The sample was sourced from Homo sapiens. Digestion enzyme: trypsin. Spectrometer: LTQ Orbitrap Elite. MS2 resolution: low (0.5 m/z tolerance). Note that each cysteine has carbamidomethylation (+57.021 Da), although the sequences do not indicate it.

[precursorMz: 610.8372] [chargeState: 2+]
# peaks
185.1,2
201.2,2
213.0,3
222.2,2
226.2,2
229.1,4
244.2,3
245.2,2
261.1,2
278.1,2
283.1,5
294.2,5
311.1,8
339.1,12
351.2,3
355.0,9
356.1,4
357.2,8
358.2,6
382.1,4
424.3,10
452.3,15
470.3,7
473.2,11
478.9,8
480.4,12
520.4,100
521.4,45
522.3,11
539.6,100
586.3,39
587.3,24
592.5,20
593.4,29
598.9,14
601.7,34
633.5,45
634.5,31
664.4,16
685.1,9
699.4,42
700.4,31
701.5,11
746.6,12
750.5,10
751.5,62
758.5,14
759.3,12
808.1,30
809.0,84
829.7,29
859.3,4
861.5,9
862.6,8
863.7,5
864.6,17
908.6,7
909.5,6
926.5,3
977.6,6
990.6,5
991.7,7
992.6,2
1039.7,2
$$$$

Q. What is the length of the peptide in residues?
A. The peptide has 11 residues.

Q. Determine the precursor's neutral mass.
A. First m/z − 1.00728, then × 2: 1219.660 Da.

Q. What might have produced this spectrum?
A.
#1 ENLISALEEAK[Label:2H(4)], probability 0.99

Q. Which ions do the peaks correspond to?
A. y2 = 222.2, b2-H2O = 226.2, b2 = 244.2, b3-H2O = 339.1, y3 = 351.2, b3 = 357.2, b4-H2O = 452.3, b4 = 470.3, y4 = 480.4, y5 = 593.4, precursor-H2O++ = 601.7, y6 = 664.4, y7 = 751.5, y8 = 864.6, y9 = 977.6